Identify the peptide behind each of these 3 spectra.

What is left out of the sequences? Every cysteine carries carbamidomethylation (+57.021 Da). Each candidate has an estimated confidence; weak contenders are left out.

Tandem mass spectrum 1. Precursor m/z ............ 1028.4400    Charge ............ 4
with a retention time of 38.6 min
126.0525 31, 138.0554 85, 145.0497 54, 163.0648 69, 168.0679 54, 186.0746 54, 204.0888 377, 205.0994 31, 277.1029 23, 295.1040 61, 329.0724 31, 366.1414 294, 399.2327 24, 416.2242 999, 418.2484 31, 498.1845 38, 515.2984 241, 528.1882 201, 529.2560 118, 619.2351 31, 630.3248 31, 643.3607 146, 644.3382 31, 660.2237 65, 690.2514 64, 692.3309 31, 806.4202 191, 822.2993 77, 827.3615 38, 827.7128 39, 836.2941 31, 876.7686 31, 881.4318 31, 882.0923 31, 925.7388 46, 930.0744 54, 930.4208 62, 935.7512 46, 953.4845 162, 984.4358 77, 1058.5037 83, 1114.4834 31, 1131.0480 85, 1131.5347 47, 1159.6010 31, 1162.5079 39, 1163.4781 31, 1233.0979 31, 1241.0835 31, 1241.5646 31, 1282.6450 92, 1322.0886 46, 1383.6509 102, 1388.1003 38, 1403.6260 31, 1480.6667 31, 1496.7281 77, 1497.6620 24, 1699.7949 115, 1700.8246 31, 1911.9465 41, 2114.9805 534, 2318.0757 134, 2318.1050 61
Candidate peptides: {"DSVNITGSNAFYQVPSGR, glycosylated (about 2199 Da of glycan, composition uncertain)": "90%"}
Fragment annotation:
y4	416.22
y5 +V	515.30
y6 +Q	643.36
y7 +Y	806.42
y8 +F	953.48
y13	1383.65
y13(2+)	692.33
b5	529.26
b14	1496.73
ox HexNAc fragment	138.06
ox HexNAc-2H2O	168.07
ox HexNAc-H2O	186.07
ox HexNAc	204.09
ox HexHexNAc	366.14
ox Hex2HexNAc	528.19
Y0	1911.95
Y1	2114.98
Y2	2318.08

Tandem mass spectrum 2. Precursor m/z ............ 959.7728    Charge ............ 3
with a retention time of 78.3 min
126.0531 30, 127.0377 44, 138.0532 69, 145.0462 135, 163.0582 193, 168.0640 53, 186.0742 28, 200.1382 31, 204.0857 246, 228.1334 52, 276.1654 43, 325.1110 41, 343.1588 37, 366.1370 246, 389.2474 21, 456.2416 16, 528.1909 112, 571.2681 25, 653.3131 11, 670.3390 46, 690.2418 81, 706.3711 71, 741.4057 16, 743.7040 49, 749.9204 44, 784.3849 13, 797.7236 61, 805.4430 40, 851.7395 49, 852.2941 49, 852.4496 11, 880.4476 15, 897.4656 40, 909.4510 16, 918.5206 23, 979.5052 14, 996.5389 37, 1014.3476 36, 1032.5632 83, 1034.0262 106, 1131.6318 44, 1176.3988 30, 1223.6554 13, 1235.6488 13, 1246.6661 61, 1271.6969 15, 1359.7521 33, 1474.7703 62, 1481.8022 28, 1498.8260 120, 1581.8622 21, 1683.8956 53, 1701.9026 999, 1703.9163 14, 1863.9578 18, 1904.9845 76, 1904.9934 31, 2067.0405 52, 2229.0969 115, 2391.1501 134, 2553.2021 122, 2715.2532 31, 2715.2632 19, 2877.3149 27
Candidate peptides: {"NLDLDVNLVN[Glycan:HexNAc2Hex6]ITR": "90%"}
PTMs: an N-glycan of composition HexNAc2Hex6 on N10
Error: +2.0 ppm
Backbone bonds with an ion: 10 of 12
Fragment annotation:
y2 +TR	276.17
y3 +I	389.25
y11	1271.70
b2 +NL	228.13
b3 +D	343.16
b4 +L	456.24
b5 +D	571.27
b6 +V	670.34
b7 +N	784.38
b8 +L	897.47
b9 +V	996.54
b11 +NI	1223.66
b6-NH3	653.31
b8-NH3	880.45
b9-NH3	979.51
a2	200.14
ox HexNAc fragment	138.05
ox HexNAc-2H2O	168.06
ox HexNAc-H2O	186.07
ox HexNAc	204.09
ox HexHexNAc	366.14
ox Hex2HexNAc	528.19
Y4(3+)	743.70
Y0(2+)	749.92
Y5(3+)	797.72
Y3(2+)	1034.03
Y0	1498.83
Y1	1701.90
Y2	1904.98
Y3	2067.04
Y4	2229.10
Y5	2391.15

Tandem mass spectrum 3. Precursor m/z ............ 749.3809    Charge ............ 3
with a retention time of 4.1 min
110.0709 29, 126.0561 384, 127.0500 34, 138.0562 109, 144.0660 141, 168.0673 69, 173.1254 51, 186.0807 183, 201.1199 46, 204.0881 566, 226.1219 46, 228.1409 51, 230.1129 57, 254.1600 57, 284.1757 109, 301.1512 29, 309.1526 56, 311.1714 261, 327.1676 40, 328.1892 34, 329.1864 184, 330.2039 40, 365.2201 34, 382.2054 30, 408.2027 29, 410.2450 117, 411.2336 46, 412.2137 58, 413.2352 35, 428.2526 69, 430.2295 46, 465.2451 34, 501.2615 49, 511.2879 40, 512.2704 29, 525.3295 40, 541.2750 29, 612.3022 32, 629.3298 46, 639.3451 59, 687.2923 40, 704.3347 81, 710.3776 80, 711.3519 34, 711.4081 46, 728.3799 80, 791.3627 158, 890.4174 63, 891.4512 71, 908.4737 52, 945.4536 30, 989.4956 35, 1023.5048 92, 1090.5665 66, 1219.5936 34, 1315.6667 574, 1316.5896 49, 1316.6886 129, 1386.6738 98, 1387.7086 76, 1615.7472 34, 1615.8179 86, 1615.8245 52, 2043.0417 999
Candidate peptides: {"GAVTVTQAPGATVVSYQEHK + O-linked sugar of composition HexNAc1 (+203.079 Da) (site open)": "90%"}
Fragment annotation:
y2 +HK	284.18
y4 +QE	541.28
y5 +Y	704.33
y6 +S	791.36
y8 +VV	989.50
y9 +T	1090.57
y12 +PGA	1315.67
y13 +A	1386.67
y15 +TQ	1615.82
y17(2+) +TV	908.47
b4	329.19
b5 +V	428.25
b8 +TQA	728.38
b4-H2O	311.17
b5-H2O	410.25
b6-H2O	511.29
b7-H2O	639.35
b8-H2O	710.38
ox HexNAc fragment	138.06
ox HexNAc fragment	144.07
ox HexNAc-2H2O	168.07
ox HexNAc	204.09
Y0	2043.04
int. TQ	230.11
int. TQA	301.15
int. PGAT	327.17
int. TVTQ	430.23
imm H	110.07

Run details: The study asks how abscisic acid signalling through protein phosphorylation changes during after-ripening, when barley seed dormancy is lost. Phosphoproteomes of embryos from barley grains were compared. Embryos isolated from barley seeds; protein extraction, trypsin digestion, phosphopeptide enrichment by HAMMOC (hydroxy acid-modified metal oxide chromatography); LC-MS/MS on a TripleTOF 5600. Protease for the digest: trypsin. Analysis was carried out on TripleTOF 5600.